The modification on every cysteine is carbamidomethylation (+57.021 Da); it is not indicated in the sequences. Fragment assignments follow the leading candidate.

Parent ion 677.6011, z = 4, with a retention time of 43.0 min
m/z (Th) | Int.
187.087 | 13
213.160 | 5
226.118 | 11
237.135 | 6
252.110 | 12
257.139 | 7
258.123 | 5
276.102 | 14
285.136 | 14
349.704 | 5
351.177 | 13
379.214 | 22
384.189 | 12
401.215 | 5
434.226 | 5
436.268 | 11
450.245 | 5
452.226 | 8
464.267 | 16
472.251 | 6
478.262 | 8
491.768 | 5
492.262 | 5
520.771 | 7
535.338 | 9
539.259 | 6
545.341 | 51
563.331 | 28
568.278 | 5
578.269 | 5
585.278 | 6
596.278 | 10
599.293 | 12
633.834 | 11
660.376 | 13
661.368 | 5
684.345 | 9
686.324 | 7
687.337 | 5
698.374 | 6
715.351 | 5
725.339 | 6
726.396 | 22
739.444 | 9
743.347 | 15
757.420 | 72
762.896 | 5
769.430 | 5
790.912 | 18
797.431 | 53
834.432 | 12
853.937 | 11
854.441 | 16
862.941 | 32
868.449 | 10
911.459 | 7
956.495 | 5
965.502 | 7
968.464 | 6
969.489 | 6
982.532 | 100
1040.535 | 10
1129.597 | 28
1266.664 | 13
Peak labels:
y5 545.341
y6 +D 660.376
y7 +P 757.420
y7++ 379.214
y9 +PQ 982.532
y9++ 491.768
y10 +F 1129.597
y11 +H 1266.664
y11++ 633.834
y15++ 790.912
y16++ +S 834.432
y17++ +G 862.941
b2 +IV 213.160
b4 +NH 464.267
b5 +V 563.331
b6 +Y 726.396
b7 +A 797.431
b8++ +W 492.262
b9 +G 1040.535
b9++ 520.771
y8-NH3 868.449
y17-H2O++ 853.937
b8-H2O 965.502
a4 436.268
a5 535.338
internal-PQ 226.118
internal-HV 237.135
internal-NH 252.110
internal-HF-CO 257.139
internal-AW 258.123
internal-HF 285.136
internal-VNH 351.177
internal-VNHV 450.245
y17-H2O++ iso1 854.441
Match: IVNHVYAWGSGGTVHFPQPDGTLVR (prob. 0.99)
PTMs: none
Formula: C124H183N35O34
Calculated mass: 2706.3667 Da
Bond coverage: 14 of 24
Protein: Uncharacterized protein (MXAN_6751, Q1CXK5)
Position in protein: 432-456
Precursor neutral mass: 2706.375 Da
Order not fixed by the main ion series: I1-V2, N3-H4, G11-V14, P17-Q18, G21-R25

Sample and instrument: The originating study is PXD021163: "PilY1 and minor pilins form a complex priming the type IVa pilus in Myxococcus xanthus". Origin (species): Myxococcus xanthus DK 1622. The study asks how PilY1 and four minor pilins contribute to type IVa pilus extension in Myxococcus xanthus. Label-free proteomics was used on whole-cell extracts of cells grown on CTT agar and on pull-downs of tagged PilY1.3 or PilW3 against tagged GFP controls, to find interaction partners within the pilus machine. Sample details: strain: DK1622 derivative. Proteins were cut into peptides with trypsin. Instrument used: Q Exactive.